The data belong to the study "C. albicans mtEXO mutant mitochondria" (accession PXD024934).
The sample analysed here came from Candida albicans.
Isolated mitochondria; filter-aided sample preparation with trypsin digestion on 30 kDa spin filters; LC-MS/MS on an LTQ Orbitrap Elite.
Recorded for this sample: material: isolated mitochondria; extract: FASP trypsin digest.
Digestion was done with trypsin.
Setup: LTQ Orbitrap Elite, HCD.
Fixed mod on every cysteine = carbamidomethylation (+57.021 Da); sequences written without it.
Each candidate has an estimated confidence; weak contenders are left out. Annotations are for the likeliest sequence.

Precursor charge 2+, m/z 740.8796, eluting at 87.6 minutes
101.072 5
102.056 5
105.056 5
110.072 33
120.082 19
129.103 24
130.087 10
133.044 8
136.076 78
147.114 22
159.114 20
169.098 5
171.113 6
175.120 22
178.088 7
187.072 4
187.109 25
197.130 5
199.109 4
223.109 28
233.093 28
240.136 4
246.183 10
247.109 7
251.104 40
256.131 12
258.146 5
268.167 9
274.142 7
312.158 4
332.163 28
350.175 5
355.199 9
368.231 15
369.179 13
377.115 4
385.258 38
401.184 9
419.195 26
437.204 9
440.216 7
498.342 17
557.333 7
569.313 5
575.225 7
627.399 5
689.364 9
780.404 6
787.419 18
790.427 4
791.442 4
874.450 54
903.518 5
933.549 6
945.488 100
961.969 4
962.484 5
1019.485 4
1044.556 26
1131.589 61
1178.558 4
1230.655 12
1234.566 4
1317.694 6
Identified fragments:
- y1 +R, 175.120
- y3 +PL, 385.258
- y4 +L, 498.342
- y6 +CE, 787.419
- y7 +S, 874.450
- y8 +A, 945.488
- y9 +V, 1044.556
- y10 +S, 1131.589
- y11 +V, 1230.655
- y12 +S, 1317.694
- b2 +YS, 251.104
- b3 +V, 350.175
- b4 +S, 437.204
- y3-NH3, 368.231
- b2-H2O, 233.093
- b3-H2O, 332.163
- b4-H2O, 419.195
- a2, 223.109
- int. SV-CO, 159.114
- int. SV-H2O, 169.098
- int. VA, 171.113
- int. SV, 187.109
- int. SVA-H2O, 240.136
- int. SVS-H2O, 256.131
- int. SVA, 258.146
- int. SVS, 274.142
- int. SCE, 377.115
- immonium E, 102.056
- immonium C(cam), 133.044
- immonium Y, 136.076
Proposed peptide: YSVSVASCELPLR
P(correct): 99%
Mods: only the fixed ones
Calculated mass: 1479.7392 Da
Mass error: +3.7 ppm
From protein: Bax inhibitor 1 (YBH3, A0A1D8PT90)
Observed mass: 1479.745 Da